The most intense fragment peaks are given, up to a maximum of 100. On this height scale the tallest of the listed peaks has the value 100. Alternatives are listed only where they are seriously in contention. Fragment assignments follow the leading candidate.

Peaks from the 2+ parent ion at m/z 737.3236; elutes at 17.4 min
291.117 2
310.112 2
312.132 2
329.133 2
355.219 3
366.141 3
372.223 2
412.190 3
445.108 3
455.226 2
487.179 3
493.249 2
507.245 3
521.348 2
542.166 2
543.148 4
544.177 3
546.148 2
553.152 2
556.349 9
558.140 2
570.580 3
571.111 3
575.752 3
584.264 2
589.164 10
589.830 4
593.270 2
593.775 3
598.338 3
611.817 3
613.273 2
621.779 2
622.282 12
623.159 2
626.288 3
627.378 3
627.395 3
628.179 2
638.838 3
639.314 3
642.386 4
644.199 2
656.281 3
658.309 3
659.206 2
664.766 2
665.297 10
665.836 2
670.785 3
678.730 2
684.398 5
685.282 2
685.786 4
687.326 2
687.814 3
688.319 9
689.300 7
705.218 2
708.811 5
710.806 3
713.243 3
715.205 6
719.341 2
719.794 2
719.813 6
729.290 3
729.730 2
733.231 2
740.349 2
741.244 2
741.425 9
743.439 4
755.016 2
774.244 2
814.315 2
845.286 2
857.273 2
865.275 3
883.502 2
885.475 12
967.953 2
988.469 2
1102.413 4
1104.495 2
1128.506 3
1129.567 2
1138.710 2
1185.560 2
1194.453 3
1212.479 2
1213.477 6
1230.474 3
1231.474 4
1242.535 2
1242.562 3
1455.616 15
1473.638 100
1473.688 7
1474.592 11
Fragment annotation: 372.223: y3 +QPK, 556.349: y5 +AL, 627.378: y6 +A, 684.398: y7 +G, 741.425: y8 +G, 885.475: y10 +GS, 1128.506: y11 +Y[Phospho], 593.270: y12^2 +G, 1242.562: y13 +G, 621.779: y13^2, 665.297: y14^2 +S, 708.811: y15^2 +S, 589.164: b6, 733.231: b8 +GS, 1102.413: b13, 1230.474: b14 +Q, 584.264: y12-H2O^2, 613.273: y13-NH3^2, 656.281: y14-H2O^2, 628.179: b7-H2O, 715.205: b8-H2O, 1212.479: b14-H2O, 1473.638: precursor, 445.108: int(SGGY[Phospho]), 593.775: y12^2 M+1, 1231.474: b14 M+1
Best candidate: GSSGGY[Phospho]GSGGAALQPK
Probability correct: 99%
Calculated monoisotopic mass: 1472.6297 Da
Mass error: +2.0 ppm
Explained intensity: 47%
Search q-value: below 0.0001
Taxon: Homo sapiens

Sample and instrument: This one is from Homo sapiens. Conditions of this sample: strain: HEK293T; material: cell lysate; extract: TiO2 phosphopeptide enrichment. Proteolytic enzyme: trypsin.